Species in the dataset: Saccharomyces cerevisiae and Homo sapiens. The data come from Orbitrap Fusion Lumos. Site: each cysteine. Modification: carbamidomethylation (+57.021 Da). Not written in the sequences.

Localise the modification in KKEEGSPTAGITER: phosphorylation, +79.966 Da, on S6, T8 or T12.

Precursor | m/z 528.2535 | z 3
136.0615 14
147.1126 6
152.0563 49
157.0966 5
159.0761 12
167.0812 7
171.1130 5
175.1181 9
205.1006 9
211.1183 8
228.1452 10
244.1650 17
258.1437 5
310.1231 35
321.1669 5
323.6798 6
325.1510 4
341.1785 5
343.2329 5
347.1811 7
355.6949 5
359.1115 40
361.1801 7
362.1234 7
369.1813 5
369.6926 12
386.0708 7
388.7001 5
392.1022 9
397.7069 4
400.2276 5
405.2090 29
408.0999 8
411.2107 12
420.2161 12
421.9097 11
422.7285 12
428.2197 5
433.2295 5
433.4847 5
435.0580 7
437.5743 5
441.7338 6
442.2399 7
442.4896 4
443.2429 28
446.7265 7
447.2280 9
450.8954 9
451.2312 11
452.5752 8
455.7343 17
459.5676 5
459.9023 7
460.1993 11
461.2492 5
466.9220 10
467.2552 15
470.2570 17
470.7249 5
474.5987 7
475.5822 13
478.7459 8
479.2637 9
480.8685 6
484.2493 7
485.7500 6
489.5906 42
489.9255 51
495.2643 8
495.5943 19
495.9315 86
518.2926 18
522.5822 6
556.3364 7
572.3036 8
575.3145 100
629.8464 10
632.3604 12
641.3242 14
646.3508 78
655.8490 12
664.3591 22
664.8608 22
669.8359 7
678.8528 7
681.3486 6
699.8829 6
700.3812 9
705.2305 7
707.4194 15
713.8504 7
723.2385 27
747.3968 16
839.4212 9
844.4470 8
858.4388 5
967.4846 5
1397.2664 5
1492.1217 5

The site turns out to be S6: KKEEGS[Phospho]PTAGITER. Checked against y8²⁺ at 422.7285, y7 at 747.3968 and y8 at 844.4470: S6 fits, no fit for T8. y3 at 405.2090, y5 at 575.3145 and y6 at 646.3508 can be matched with the modification on S6, but not with it on T12.

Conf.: 99%
Fragment assignments: y1 (175.1181); y3 (405.2090); y4 (518.2926); y5 (575.3145); y6 (646.3508); y6²⁺ (323.6798); y7 (747.3968); y8 (844.4470); y8²⁺ (422.7285); b4²⁺ (258.1437); b5 (572.3036); y10-H3PO4²⁺ (485.7500); b6-H3PO4 (641.3242); b6-H3PO4²⁺ (321.1669); b7-H3PO4²⁺ (369.6926); b8-H3PO4 (839.4212); b8-H3PO4²⁺ (420.2161); b8-H2O²⁺ (460.1993); b9-H3PO4²⁺ (455.7343); b10-H3PO4 (967.4846); b10-H3PO4²⁺ (484.2493); parent-H3PO4³⁺ (495.5943); parent-NH3³⁺ (522.5822)